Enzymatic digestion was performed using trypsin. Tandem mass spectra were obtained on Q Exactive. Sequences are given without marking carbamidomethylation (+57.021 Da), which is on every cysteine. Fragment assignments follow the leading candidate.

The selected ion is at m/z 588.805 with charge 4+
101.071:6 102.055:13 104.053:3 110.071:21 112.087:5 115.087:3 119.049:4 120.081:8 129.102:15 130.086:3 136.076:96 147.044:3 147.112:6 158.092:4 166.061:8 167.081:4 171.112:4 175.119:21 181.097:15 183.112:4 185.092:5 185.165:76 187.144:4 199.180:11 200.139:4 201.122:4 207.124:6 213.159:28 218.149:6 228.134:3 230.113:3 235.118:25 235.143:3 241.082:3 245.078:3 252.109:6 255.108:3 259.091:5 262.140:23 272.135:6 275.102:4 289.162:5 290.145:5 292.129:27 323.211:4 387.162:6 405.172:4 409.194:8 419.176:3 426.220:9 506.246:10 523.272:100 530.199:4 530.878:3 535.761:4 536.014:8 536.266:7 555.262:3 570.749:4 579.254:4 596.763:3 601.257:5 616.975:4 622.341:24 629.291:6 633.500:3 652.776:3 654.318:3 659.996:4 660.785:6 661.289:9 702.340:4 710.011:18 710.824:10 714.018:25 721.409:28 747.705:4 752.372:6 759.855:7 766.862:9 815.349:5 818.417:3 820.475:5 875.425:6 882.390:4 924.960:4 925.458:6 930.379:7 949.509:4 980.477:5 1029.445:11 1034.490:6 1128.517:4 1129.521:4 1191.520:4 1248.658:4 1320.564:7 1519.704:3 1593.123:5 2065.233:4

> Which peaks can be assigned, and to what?
- y1+ +R, 175.119
- y2+ +N, 289.162
- y3+ +H, 426.220
- y4+ +P, 523.272
- y4++, 262.140
- y5+ +V, 622.341
- y6+ +V, 721.409
- y7+ +V, 820.475
- y11+, 1248.658
- y15++, 875.425
- y16++ +V, 924.960
- y16+++, 616.975
- y18+++ +YQ, 714.018
- y18++++, 535.761
- b2+ +LV, 213.159
- b12++, 702.340
- b13++ +E, 766.862
- y1-NH3+, 158.092
- y2-NH3+, 272.135
- y3-NH3+, 409.194
- y4-NH3+, 506.246
- y17-NH3++, 980.477
- a2+, 185.165
- int GI, 171.112
- int QV-CO, 200.139
- int PH-CO, 207.124
- int QV, 228.134
- int PH, 235.118
- int EE-H2O, 241.082
- int HN, 252.109
- int EE, 259.091
- int YQ, 292.129
- int DDR, 387.162
- immonium Q, 101.071
- immonium E, 102.055
- immonium H, 110.071
- immonium R-NH3, 112.087
- immonium Y, 136.076
- y18++++ iso1, 536.014
- y18++++ iso2, 536.266
- y16++ iso1, 925.458

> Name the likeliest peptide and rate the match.
LVYQVDDRDGIEEVVVPHNR (99%)